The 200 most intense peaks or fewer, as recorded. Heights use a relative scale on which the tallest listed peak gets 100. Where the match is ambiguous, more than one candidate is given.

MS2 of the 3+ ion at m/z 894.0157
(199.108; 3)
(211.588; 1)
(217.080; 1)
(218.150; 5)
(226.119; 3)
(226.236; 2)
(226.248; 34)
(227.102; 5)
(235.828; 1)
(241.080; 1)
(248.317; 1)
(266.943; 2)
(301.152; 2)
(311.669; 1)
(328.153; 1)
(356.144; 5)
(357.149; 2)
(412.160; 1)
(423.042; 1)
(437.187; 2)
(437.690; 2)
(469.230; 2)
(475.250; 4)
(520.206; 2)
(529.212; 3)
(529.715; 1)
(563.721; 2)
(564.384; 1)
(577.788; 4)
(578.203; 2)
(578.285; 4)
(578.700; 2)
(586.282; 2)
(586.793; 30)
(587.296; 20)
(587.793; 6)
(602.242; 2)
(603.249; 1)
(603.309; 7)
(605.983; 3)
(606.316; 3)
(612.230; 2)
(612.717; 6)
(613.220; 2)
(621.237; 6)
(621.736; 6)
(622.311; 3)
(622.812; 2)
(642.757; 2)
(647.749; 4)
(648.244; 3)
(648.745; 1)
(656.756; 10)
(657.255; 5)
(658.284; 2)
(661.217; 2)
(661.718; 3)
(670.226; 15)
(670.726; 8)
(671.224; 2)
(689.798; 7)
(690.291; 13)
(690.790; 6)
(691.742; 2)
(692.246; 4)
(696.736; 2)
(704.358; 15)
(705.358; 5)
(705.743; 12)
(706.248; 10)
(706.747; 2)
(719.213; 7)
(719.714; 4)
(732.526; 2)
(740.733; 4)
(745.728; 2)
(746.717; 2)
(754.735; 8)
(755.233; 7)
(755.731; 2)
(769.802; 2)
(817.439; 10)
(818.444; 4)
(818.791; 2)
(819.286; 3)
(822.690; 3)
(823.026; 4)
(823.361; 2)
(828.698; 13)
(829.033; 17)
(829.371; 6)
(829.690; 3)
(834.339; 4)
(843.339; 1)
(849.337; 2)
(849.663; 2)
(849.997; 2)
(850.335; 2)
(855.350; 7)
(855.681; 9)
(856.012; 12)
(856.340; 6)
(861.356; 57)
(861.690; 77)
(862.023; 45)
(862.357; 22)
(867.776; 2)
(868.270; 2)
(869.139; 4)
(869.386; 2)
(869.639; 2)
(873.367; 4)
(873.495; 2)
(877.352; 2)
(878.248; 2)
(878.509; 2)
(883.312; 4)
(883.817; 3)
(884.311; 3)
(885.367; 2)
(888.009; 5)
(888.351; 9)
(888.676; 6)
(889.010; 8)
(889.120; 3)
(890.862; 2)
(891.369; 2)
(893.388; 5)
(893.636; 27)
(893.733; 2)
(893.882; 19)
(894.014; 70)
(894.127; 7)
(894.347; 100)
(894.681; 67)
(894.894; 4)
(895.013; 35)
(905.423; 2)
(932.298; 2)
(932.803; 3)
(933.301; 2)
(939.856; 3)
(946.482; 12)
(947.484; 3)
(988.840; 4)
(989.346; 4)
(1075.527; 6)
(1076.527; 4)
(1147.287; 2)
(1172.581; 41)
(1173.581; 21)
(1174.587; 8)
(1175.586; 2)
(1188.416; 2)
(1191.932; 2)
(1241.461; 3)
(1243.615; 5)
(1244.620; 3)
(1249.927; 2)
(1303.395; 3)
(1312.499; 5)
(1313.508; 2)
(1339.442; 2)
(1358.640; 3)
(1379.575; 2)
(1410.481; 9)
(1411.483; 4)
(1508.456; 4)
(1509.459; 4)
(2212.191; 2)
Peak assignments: 218.150 = y2; 475.250 = y4; 603.309 = y5; 704.358 = y6; 817.439 = y7; 946.482 = y8; 1075.527 = y9; 1172.581 = y10; 586.793 = y10^2+; 1243.615 = y11; 622.311 = y11^2+; 1358.640 = y12; 602.242 = b5; 873.367 = b7; 437.187 = b7^2+; 578.203 = b9^2+; 719.213 = b11^2+; 1508.456 = b12; 754.735 = b12^2+; 867.776 = b14^2+; 932.298 = b15^2+; 988.840 = b16^2+; 586.282 = y5-NH3; 577.788 = y10-H2O^2+; 855.350 = b7-H2O; 529.212 = b9-H3PO4^2+; 612.717 = b10-H3PO4^2+; 1339.442 = b11-H3PO4; 670.226 = b11-H3PO4^2+; 1410.481 = b12-H3PO4; 705.743 = b12-H3PO4^2+; 745.728 = b12-H2O^2+; 818.791 = b14-H3PO4^2+; 883.312 = b15-H3PO4^2+; 939.856 = b16-H3PO4^2+; 217.080 = a2; 861.356 = precursor-H3PO4^3+; 888.009 = precursor-H2O^3+; 894.014 = precursor^3+; 199.108 = internal-PE-CO; 227.102 = internal-PE; 356.144 = internal-PEE; 469.230 = internal-PEEL; 357.149 = internal-PEE M+1; 437.690 = b7^2+ M+1; 529.715 = b9-H3PO4^2+ M+1; 578.285 = y10-H2O^2+ M+1; 578.700 = b9^2+ M+1; 587.296 = y10^2+ M+1; 587.793 = y10^2+ M+2; 603.249 = b5 M+1; 613.220 = b10-H3PO4^2+ M+1; 622.812 = y11^2+ M+1; 670.726 = b11-H3PO4^2+ M+1; 671.224 = b11-H3PO4^2+ M+2; 705.358 = y6 M+1; 706.248 = b12-H3PO4^2+ M+1; 706.747 = b12-H3PO4^2+ M+2; 719.714 = b11^2+ M+1; 755.233 = b12^2+ M+1; 755.731 = b12^2+ M+2; 818.444 = y7 M+1; 819.286 = b14-H3PO4^2+ M+1; 861.690 = precursor-H3PO4^3+ M+1; 862.023 = precursor-H3PO4^3+ M+2; 862.357 = precursor-H3PO4^3+ M+3; 868.270 = b14^2+ M+1; 883.817 = b15-H3PO4^2+ M+1; 884.311 = b15-H3PO4^2+ M+2; 888.351 = precursor-H2O^3+ M+1; 894.347 = precursor^3+ M+1; 894.681 = precursor^3+ M+2; 895.013 = precursor^3+ M+3; 932.803 = b15^2+ M+1; 933.301 = b15^2+ M+2; 947.484 = y8 M+1; 989.346 = b16^2+ M+1; 1076.527 = y9 M+1; 1173.581 = y10 M+1; 1174.587 = y10 M+2; 1175.586 = y10 M+3; 1244.620 = y11 M+1; 1411.483 = b12-H3PO4 M+1; 1509.459 = b12 M+1
Leading candidate: [+42.0106]-SDNKDRDS[+79.9663]DS[+79.9663]DAPEELTQEQAK
Confidence: very high, 98%
Mods: acetylation on the N-terminus, phosphorylation on S8 and phosphorylation on S10
Elemental formula: C99H160N30O53P2
Mass error: +1.1 ppm
Cleavages seen: 13 of 21
From protein: Uncharacterized protein (At4g37090, A0A5S9XZC8)
Protein positions: 2-23
Protein's organism: Arabidopsis thaliana
Neutral mass: 2679.025 Da

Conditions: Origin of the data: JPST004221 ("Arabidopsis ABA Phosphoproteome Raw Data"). This one is from Arabidopsis thaliana. Phosphopeptides enriched by HAMMOC (hydroxy acid-modified metal oxide chromatography); label-free quantification by data-dependent acquisition on a Q Exactive. Recorded for this sample: strain: Col-0; genotype: wild type; material: shoot; treatment: abscisic acid (ABA); dose: 50 µM; time: 90 min; extract: phosphopeptide enrichment (HAMMOC). Peptides were produced with trypsin as the protease. The fragmentation method was HCD, and the measurements were made on Q Exactive.